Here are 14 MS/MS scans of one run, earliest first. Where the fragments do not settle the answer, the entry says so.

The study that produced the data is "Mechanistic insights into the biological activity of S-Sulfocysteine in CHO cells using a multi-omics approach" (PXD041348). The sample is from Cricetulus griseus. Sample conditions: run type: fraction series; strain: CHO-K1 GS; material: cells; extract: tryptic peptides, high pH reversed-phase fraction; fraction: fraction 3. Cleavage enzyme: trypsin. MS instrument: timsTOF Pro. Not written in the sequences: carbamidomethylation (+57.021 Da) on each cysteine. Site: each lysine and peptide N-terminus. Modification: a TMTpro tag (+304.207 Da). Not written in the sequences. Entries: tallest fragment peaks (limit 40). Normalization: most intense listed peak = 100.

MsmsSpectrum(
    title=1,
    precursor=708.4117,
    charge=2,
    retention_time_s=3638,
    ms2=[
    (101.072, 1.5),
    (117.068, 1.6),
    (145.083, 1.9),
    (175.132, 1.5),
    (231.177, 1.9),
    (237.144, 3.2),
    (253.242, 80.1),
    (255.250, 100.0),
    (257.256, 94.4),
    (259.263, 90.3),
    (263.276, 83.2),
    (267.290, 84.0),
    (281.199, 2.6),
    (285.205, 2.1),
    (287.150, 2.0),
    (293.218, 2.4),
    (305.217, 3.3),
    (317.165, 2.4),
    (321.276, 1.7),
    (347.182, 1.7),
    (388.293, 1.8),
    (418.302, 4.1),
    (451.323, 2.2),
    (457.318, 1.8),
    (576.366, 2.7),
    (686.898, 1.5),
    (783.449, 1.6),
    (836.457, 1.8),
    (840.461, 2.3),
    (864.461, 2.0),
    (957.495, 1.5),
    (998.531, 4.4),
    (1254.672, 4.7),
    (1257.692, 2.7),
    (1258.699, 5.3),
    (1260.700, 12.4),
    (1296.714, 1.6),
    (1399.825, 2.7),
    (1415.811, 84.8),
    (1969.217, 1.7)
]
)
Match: IGTCQTK
Estimated confidence: 0.90
Formula: C48[13C]14H108N12[15N]4O18S
Peak labels: 101.072 = imm(Q) | 305.217 = cleaved tag | 418.302 = b1 | 451.323 = y1 | 576.366 = b3 | 840.461 = y4 | 864.461 = b5 | 998.531 = y6

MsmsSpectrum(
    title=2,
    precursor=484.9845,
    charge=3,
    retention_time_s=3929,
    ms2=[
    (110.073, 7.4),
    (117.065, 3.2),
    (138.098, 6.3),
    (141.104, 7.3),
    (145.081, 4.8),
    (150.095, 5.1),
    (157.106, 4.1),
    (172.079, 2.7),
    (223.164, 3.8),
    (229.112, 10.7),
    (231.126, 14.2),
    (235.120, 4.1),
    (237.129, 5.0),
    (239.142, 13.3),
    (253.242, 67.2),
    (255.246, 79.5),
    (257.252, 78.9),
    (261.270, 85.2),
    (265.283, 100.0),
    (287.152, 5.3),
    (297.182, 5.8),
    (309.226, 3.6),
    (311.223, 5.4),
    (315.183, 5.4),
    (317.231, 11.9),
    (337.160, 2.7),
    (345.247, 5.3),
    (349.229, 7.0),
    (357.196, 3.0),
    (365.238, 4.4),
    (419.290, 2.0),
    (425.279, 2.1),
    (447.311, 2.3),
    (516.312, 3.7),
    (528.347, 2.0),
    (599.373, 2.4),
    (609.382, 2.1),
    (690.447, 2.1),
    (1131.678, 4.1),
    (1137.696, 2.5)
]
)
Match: KVTVIER
Estimated confidence: 0.60
Peak labels: 516.312 = y4

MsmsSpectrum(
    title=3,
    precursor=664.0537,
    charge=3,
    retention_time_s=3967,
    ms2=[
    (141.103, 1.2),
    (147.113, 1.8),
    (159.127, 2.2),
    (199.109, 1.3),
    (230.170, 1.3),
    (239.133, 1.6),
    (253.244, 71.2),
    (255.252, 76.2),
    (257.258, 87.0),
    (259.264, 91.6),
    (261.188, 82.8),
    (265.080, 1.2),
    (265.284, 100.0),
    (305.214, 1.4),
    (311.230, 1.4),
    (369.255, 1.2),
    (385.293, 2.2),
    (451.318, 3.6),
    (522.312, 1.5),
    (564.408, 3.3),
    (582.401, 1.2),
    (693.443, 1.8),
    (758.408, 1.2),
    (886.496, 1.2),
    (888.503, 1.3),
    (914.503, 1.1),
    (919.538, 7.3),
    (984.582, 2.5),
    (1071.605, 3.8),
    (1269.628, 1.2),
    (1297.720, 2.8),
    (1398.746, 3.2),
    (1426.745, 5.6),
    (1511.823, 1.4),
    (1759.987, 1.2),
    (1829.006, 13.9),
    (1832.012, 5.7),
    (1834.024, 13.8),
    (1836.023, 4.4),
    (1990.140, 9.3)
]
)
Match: KCSSPEEIK
Estimated confidence: 0.90
Formula: C68[13C]21H151N15[15N]6O26S | Protein's organism: Cricetulus griseus
Peak labels: 305.214 = cleaved tag | 451.318 = y1 | 564.408 = y2 | 693.443 = y3 | 919.538 = y5 | 984.582 = b3 | 1071.605 = b4 | 1398.746 = a7 | 1426.745 = b7 | 1990.140 = parent

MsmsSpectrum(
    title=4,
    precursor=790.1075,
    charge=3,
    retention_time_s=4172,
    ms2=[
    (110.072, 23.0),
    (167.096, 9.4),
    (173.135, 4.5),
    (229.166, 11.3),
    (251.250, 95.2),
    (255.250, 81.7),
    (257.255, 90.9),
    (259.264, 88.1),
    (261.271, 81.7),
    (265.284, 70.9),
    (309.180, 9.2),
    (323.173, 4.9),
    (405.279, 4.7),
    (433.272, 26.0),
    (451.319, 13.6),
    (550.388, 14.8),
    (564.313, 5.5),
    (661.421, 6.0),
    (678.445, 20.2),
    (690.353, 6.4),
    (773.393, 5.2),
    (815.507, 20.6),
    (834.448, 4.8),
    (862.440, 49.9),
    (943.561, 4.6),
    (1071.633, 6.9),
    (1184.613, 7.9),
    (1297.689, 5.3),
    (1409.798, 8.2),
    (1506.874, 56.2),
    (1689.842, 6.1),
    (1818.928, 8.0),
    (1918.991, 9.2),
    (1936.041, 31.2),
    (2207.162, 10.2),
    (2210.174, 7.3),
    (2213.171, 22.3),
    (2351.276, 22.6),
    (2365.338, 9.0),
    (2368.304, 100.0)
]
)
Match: QPCTAPPQLQQHQVK
Estimated confidence: 0.99
Formula: C91[13C]14H172N26[15N]4O29S
Peak labels: 110.072 = imm(H) | 323.173 = int. PPQ | 405.279 = a1 | 433.272 = b1 | 451.319 = y1 | 550.388 = y2 | 564.313 = int. PPQLQ | 661.421 = y3-NH3 | 678.445 = y3 | 690.353 = b3 | 773.393 = b4-H2O | 815.507 = y4 | 834.448 = a5 | 862.440 = b5 | 943.561 = y5 | 1071.633 = y6 | 1184.613 = b8 | 1297.689 = b9 | 1409.798 = y9 | 1506.874 = y10 | 1818.928 = b13 | 1918.991 = y14-NH3 | 1936.041 = y14 | 2368.304 = parent

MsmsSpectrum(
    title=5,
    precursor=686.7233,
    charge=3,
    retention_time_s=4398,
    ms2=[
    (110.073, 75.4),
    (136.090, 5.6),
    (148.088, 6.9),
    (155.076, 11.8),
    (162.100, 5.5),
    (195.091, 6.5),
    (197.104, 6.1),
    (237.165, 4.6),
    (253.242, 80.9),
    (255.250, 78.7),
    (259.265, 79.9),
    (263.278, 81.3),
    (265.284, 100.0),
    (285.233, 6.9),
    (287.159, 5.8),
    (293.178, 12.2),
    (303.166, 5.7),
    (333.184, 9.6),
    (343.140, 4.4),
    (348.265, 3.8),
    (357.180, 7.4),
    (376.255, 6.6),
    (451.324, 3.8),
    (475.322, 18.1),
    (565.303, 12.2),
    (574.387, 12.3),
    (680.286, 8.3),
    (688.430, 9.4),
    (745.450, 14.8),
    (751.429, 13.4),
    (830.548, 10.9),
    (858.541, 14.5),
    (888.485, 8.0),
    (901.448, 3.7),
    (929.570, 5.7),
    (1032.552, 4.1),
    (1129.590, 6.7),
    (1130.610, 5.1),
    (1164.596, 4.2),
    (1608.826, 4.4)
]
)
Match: AVVNGLAPGSHGQDK
Estimated confidence: 0.99
Formula: C77[13C]14H150N22[15N]4O27 | Protein's organism: Cricetulus griseus
Peak labels: 110.073 = imm(H) | 376.255 = b1 | 451.324 = y1 | 475.322 = b2 | 565.303 = y8^2 | 574.387 = b3 | 688.430 = b4 | 745.450 = b5 | 751.429 = y4 | 830.548 = a6 | 858.541 = b6 | 888.485 = y5 | 929.570 = b7 | 1032.552 = y7 | 1129.590 = y8

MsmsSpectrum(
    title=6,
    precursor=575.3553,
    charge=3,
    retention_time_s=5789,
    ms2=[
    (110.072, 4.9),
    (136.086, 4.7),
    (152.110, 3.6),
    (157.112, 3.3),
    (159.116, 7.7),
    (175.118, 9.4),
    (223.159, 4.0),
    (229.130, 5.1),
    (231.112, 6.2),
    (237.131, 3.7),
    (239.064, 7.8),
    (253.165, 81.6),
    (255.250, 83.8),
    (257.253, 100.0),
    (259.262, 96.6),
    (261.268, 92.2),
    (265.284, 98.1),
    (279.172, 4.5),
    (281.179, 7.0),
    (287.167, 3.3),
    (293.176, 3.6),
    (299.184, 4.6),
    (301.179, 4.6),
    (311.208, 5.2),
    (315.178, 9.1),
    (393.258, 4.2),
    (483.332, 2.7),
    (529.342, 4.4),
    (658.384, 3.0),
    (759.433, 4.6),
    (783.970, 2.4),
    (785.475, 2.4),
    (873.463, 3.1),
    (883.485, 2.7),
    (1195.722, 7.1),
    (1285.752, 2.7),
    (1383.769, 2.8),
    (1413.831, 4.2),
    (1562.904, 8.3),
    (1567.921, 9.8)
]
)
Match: DKLTELQLR
Estimated confidence: 0.90
Formula: C64[13C]14H136N16[15N]4O22
Peak labels: 175.118 = y1 | 529.342 = y4 | 658.384 = y5 | 759.433 = y6 | 1195.722 = b5

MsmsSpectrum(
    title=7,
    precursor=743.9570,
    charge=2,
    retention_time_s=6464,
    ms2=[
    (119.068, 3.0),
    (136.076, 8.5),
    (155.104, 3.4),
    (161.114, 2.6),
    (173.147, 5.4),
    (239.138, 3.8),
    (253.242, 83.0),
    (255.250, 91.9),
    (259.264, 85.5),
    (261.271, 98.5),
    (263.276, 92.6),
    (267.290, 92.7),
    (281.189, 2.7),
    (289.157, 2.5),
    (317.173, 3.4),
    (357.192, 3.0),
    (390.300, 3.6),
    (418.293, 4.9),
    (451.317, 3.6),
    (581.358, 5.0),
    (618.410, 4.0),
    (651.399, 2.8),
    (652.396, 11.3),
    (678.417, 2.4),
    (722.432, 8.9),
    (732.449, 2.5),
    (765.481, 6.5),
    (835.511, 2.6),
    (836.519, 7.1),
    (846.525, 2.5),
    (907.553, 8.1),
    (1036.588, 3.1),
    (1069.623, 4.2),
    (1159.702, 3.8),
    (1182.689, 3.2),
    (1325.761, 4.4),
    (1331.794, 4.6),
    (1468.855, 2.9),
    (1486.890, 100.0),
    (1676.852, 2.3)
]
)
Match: LYAIAAEK
Estimated confidence: 0.90
Formula: C57[13C]14H117N11[15N]4O18 | Protein's organism: Cricetulus griseus
Peak labels: 136.076 = imm(Y) | 390.300 = a1 | 418.293 = b1 | 451.317 = y1 | 581.358 = b2 | 651.399 = y3 | 652.396 = b3 | 722.432 = y4 | 765.481 = b4 | 835.511 = y5 | 836.519 = b5 | 907.553 = b6 | 1036.588 = b7 | 1069.623 = y7

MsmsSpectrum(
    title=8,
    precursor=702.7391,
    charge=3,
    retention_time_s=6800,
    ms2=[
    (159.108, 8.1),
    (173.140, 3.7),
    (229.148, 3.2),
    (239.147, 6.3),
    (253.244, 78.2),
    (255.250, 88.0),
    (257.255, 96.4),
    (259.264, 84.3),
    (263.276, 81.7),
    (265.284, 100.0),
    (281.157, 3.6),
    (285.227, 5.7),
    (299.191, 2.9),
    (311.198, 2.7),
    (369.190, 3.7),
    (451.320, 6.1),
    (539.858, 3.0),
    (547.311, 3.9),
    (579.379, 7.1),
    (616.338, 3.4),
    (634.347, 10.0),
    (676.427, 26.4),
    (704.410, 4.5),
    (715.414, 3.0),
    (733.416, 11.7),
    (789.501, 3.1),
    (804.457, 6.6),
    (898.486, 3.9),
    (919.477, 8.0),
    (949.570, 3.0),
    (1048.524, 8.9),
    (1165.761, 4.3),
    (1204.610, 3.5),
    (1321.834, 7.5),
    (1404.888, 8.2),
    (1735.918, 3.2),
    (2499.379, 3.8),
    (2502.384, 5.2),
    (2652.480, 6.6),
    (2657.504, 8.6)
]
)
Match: QNSVADEVGLLPQK
Estimated confidence: 0.90
Formula: C80[13C]14H158N20[15N]4O29 | Protein's organism: Cricetulus griseus
Peak labels: 451.320 = y1 | 547.311 = b2 | 579.379 = y2 | 616.338 = b3-H2O | 634.347 = b3 | 676.427 = y3 | 715.414 = b4-H2O | 733.416 = b4 | 804.457 = b5 | 919.477 = b6 | 1048.524 = b7 | 1204.610 = b9

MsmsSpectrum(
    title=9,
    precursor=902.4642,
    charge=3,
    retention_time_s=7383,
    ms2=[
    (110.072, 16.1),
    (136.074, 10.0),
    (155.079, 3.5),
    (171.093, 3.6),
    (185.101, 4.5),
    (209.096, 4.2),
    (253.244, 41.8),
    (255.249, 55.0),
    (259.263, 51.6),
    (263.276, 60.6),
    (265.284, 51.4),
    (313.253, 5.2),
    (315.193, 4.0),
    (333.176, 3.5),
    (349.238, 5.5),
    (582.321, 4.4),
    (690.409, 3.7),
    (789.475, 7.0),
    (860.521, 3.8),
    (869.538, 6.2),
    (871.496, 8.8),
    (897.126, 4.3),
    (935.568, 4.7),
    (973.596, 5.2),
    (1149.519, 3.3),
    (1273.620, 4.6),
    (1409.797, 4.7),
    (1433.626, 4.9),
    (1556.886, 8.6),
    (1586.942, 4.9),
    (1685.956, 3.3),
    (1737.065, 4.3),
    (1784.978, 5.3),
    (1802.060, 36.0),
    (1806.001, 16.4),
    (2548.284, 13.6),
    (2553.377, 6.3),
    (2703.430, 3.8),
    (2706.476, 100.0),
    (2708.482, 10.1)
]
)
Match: TGNIVALEVAHFSNGGNTEDLSR
Estimated confidence: 0.90
Formula: C109[13C]7H186N32[15N]2O40
Peak labels: 110.072 = imm(H) | 690.409 = b4 | 789.475 = b5 | 860.521 = b6 | 973.596 = b7 | 1149.519 = y11 | 1409.797 = b11 | 1433.626 = y13 | 1556.886 = b12

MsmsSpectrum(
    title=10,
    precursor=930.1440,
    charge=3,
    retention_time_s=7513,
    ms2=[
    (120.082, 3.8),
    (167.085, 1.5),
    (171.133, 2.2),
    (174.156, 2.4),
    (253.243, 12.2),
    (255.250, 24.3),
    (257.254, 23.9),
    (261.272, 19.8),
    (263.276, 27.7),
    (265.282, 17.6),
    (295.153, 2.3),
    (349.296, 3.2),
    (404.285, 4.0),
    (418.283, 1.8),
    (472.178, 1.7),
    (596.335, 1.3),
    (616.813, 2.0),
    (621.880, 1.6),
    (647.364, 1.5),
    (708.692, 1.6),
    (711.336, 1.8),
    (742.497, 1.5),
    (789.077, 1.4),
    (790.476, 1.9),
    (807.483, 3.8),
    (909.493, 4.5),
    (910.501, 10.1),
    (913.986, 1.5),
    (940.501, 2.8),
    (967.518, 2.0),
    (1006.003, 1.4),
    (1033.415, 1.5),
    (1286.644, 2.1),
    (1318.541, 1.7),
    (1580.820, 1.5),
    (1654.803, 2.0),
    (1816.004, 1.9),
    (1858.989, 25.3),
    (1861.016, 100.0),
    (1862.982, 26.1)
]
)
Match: ESQIFPPTTGGAEAMCQDLK
Estimated confidence: 0.60
Peak labels: 120.082 = imm(F) | 790.476 = y4-NH3 | 807.483 = y4 | 909.493 = b5 | 967.518 = y5

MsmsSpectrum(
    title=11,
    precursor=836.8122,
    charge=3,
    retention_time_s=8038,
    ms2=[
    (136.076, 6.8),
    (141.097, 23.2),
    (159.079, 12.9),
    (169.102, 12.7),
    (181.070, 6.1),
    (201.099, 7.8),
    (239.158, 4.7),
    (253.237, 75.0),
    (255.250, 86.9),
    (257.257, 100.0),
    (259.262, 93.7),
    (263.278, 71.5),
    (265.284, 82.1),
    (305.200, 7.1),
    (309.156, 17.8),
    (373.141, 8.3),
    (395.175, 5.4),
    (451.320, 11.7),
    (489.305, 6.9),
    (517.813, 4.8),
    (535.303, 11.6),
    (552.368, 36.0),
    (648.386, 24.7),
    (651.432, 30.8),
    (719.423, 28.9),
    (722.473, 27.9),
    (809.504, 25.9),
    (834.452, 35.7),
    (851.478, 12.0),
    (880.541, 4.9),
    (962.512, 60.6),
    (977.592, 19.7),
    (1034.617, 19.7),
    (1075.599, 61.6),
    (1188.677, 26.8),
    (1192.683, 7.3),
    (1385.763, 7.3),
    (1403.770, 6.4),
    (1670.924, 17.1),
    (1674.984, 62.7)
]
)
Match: TELADQLIQSAGPASAVTK
Estimated confidence: 0.99
Formula: C97[13C]14H188N24[15N]4O36 | Protein's organism: Cricetulus griseus
Peak labels: 451.320 = y1 | 489.305 = y7^2 | 517.813 = y8^2 | 535.303 = b2 | 552.368 = y2 | 648.386 = b3 | 651.432 = y3 | 719.423 = b4 | 722.473 = y4 | 809.504 = y5 | 834.452 = b5 | 880.541 = y6 | 962.512 = b6 | 977.592 = y7 | 1034.617 = y8 | 1075.599 = b7 | 1188.677 = b8 | 1192.683 = y10 | 1385.763 = b10-H2O | 1403.770 = b10 | 1674.984 = y14

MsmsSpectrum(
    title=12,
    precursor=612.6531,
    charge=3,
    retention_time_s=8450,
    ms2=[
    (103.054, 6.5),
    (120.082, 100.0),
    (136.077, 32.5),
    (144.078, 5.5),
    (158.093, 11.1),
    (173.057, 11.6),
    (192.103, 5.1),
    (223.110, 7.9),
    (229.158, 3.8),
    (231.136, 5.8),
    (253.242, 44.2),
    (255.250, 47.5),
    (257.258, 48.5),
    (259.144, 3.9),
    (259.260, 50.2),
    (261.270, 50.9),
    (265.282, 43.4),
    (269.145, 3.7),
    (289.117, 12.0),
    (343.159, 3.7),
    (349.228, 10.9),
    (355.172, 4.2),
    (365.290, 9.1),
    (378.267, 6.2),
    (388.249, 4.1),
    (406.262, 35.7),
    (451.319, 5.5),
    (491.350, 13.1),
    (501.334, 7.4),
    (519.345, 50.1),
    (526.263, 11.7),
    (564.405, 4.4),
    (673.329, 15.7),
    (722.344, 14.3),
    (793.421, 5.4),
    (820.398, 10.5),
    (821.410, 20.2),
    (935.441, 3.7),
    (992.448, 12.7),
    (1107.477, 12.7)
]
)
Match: TIPIDGDFFSYTR
Estimated confidence: 0.99
Formula: C79[13C]7H127N17[15N]2O25
Peak labels: 120.082 = imm(F) | 136.077 = imm(Y) | 158.093 = y1-NH3 | 173.057 = int. DG | 259.144 = y2-NH3 | 378.267 = a1 | 406.262 = b1 | 491.350 = a2 | 501.334 = b2-H2O | 519.345 = b2 | 526.263 = y4 | 673.329 = y5 | 820.398 = y6 | 992.448 = y8 | 1107.477 = y9

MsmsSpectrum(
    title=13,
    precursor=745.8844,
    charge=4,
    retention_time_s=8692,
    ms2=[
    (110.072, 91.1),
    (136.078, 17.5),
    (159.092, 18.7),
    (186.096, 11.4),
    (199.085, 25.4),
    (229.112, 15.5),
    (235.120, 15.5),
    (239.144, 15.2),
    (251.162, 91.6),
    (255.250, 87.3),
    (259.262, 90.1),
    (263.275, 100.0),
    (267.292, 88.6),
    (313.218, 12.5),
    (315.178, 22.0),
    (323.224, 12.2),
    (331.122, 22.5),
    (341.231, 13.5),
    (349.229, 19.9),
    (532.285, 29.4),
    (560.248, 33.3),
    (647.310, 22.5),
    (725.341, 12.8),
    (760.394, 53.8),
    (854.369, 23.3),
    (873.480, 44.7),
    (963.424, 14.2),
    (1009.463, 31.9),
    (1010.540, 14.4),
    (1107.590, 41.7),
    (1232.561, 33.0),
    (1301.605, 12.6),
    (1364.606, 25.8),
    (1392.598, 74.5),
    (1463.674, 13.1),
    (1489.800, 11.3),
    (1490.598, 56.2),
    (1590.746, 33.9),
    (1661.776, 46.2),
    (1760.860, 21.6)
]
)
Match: MCEEHQLCVVAVLPHILDTGAAGR
Estimated confidence: 0.99
Formula: C121[13C]7H211N35[15N]2O38S3
Peak labels: 110.072 = imm(H) | 235.120 = int. PH | 532.285 = y6 | 560.248 = b6^2 | 647.310 = y7 | 760.394 = y8 | 854.369 = b4 | 873.480 = y9 | 1010.540 = y10 | 1107.590 = y11 | 1232.561 = b7 | 1364.606 = a8 | 1392.598 = b8 | 1590.746 = b10 | 1661.776 = b11 | 1760.860 = b12

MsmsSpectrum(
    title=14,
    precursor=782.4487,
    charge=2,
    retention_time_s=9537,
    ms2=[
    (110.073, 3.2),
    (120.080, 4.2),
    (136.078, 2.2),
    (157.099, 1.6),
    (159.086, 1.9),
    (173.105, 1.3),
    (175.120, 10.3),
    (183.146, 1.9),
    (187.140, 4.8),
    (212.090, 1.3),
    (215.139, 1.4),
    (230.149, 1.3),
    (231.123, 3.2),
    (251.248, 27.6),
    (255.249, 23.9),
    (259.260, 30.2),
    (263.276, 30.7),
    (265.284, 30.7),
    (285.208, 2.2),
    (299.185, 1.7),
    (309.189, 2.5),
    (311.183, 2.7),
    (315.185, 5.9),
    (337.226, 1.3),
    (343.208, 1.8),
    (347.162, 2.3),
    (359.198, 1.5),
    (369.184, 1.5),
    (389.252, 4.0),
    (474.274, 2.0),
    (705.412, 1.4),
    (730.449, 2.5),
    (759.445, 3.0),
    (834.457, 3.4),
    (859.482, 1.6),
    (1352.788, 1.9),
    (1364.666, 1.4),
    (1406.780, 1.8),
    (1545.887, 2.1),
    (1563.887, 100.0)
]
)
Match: ATLDELLDTLR
Estimated confidence: 0.90
Formula: C62[13C]7H119N15[15N]2O23
Peak labels: 175.120 = y1 | 309.189 = y5^2 | 389.252 = y3 | 705.412 = b4 | 730.449 = y6 | 834.457 = b5